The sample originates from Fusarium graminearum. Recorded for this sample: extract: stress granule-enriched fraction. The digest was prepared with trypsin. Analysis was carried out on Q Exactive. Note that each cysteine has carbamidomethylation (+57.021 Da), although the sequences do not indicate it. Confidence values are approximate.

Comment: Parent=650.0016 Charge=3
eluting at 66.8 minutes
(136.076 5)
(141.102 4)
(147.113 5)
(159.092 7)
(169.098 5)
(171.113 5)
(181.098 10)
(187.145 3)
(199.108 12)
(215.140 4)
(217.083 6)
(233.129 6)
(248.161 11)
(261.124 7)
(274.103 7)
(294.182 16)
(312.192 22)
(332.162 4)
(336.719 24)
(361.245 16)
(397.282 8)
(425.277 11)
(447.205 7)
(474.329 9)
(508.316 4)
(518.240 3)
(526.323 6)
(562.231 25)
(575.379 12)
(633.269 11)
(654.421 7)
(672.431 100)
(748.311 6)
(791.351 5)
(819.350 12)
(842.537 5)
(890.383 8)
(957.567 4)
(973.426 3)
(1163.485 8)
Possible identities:
1) APYWDWATDGIPTILTK (0.99)
PTMs: none; Elemental formula: C93H134N20O26; Mass error: +2.6 ppm; Share of listed intensity explained: 97%; Bond coverage: 15 of 16; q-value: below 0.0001; Protein's organism: Gibberella zeae; Measured neutral mass: 1946.983 Da; Stretches of unproven order: A1-P2
Matched peaks: immonium Y (136.076), a2 (141.102), y1 (147.113), immonium W (159.092), b2 (169.098), int. GI (171.113), int. PT-H2O (181.098), int. TI-CO (187.145), int. PT (199.108), int. TI (215.140), int. TD (217.083), int. PY-CO (233.129), y2 (248.161), int. PY (261.124), int. TDG (274.103), int. IPT-H2O (294.182), int. IPT (312.192), b3 (332.162), y6^2+ (336.719), y3 (361.245), int. IPTI (425.277), int. PYW (447.205), y4 (474.329), b4 (518.240), int. PTILT (526.323), int. PYWD (562.231), y5 (575.379), b5 (633.269), y6-H2O (654.421), y6 (672.431), int. PYWDW (748.311), a6 (791.351), b6 (819.350), y8 (842.537), b7 (890.383), y9 (957.567), b8-H2O (973.426), b10 (1163.485)